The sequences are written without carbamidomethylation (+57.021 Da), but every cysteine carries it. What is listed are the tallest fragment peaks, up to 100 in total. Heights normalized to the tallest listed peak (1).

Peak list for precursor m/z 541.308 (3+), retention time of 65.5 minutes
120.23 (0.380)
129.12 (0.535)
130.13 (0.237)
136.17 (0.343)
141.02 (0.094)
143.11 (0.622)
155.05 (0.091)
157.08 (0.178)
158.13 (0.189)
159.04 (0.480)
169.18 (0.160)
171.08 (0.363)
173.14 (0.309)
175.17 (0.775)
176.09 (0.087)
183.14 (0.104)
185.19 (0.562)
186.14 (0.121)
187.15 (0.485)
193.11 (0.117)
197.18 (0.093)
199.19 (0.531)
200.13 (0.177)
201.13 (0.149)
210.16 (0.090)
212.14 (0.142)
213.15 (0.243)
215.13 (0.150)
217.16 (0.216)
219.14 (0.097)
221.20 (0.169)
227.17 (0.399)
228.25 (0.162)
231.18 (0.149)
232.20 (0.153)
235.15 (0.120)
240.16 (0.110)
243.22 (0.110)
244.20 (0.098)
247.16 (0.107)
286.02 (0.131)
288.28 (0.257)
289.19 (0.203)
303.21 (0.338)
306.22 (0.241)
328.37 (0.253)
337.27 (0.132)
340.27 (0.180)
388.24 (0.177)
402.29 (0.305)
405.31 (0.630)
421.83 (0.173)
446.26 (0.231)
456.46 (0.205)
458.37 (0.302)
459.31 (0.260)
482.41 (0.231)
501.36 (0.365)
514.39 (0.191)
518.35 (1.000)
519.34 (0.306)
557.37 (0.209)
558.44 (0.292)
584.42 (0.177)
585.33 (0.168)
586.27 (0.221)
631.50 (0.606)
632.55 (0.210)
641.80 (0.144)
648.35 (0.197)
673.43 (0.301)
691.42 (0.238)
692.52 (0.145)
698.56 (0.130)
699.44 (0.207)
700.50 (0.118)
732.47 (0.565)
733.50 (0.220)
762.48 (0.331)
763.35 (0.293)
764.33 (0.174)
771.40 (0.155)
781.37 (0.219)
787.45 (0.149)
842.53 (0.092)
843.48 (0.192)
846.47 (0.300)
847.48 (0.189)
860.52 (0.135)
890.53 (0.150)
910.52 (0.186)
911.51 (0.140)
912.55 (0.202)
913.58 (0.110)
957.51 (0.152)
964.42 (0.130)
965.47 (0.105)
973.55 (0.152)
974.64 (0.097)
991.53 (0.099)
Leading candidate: KGFIGTSAQTLLVMR, probability 99%
PTMs: none
Elemental formula: C72H124N20O20S
Explained intensity: 27%
Species: Mycolicibacterium smegmatis
Peak assignments:
* 120.23 = imm(F)
* 169.18 = b2-NH3
* 175.17 = y1
* 306.22 = y2
* 388.24 = y3-NH3
* 405.31 = y3
* 518.35 = y4
* 519.34 = y4 13C
* 631.50 = y5
* 632.55 = y5 13C
* 691.42 = b7
* 732.47 = y6
* 733.50 = y6 13C
* 762.48 = b8
* 860.52 = y7
* 890.53 = b9
* 973.55 = b10-H2O
* 974.64 = b10-H2O 13C
* 991.53 = b10

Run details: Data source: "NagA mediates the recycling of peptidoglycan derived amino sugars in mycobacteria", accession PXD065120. The biological material was derived from Mycolicibacterium smegmatis. Conditions of this sample: material: whole cells; medium: Middlebrook 7H9; time: mid-exponential phase (OD600 0.8); genotype: wild type. Proteins were digested with trypsin. The spectra were recorded on Orbitrap Fusion. Fragments were measured at unit resolution, so match them within 0.5 m/z.